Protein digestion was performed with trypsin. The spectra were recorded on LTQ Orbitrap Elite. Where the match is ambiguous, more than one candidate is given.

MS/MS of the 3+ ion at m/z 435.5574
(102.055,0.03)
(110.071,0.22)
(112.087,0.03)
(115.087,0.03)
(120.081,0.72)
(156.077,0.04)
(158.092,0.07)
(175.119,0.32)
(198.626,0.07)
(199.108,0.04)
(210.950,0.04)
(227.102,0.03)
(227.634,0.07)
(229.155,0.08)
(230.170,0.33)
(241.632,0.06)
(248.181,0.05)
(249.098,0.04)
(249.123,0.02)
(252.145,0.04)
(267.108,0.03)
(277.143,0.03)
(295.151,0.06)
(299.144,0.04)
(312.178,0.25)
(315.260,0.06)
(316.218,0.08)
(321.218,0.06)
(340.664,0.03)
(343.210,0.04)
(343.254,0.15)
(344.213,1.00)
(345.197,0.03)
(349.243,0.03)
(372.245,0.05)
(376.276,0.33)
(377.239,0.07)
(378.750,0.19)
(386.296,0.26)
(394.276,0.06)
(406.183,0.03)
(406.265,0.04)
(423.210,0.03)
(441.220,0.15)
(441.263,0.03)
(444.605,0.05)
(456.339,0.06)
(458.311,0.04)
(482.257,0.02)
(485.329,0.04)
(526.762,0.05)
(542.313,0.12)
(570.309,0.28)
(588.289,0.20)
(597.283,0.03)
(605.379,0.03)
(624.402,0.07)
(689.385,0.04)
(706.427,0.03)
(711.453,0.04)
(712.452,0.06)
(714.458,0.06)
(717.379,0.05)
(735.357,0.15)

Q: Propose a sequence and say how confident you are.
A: (+229.16)-NPEFFEHR (confidence 0.99)

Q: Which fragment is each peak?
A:
102.055	imm. E
110.071	imm. H
112.087	imm. R-17
120.081	imm. F
158.092	y1-17
175.119	y1
199.108	internal PE-28
227.102	internal PE
230.170	cleaved tag
249.098	internal EH-18
267.108	internal EH
295.151	y2-17
312.178	y2
316.218	a1
344.213	b1
423.210	y3-18
441.220	y3
441.263	b2
542.313	a3
570.309	b3
588.289	y4
689.385	a4
717.379	b4
735.357	y5

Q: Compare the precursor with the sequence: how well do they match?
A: That is an error of -0.7 ppm, since the calculated m/z is 435.5577.

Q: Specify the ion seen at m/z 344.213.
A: The ion b1 accounts for m/z 344.213: the first residue (N), charge 1+.

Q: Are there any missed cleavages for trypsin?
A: There are none.